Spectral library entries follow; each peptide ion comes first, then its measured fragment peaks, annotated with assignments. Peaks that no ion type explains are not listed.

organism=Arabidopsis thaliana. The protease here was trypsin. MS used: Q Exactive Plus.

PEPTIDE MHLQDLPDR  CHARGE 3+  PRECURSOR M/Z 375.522
84.045 7 immonium Q-NH3
86.097 100 immonium L/I
88.040 4 immonium D
104.054 4 immonium M
110.072 14 immonium H
158.093 4 y1-NH3+
175.119 44 y1+
194.103 11 y3++
251.151 3 internal HL
269.107 23 b2+
290.145 9 y2+
370.172 3 y3-NH3+
382.190 13 b3+
387.198 55 y3+
494.238 4 internal HLQD
625.277 20 b5+
Est. probability: 99%

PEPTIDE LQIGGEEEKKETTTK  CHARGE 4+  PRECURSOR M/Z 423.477
129.102 40 y1-H2O+
130.086 15 y1-NH3+
147.113 28 y1+
214.154 21 a2+
224.139 7 b2-H2O+
225.123 23 b2-NH3+
242.150 36 b2+
248.160 10 y2+
538.283 11 y9-H2O++
579.300 7 y5+
640.322 16 y11++
659.828 18 y12-H2O++
668.833 100 y12++
707.394 9 y6+
Est. probability: 99%

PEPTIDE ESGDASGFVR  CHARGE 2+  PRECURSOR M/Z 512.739
72.081 49 immonium V
84.045 18 immonium E-H2O
88.040 14 immonium D
102.055 32 a1+
175.119 56 y1+
189.087 22 a2+
199.070 28 b2-H2O+
260.088 13 internal SGD
274.187 15 y2+
371.118 50 b4-H2O+
478.275 71 y4+
565.308 100 y5+
636.346 59 y6+
751.371 14 y7+
808.398 43 y8+
Est. probability: 99%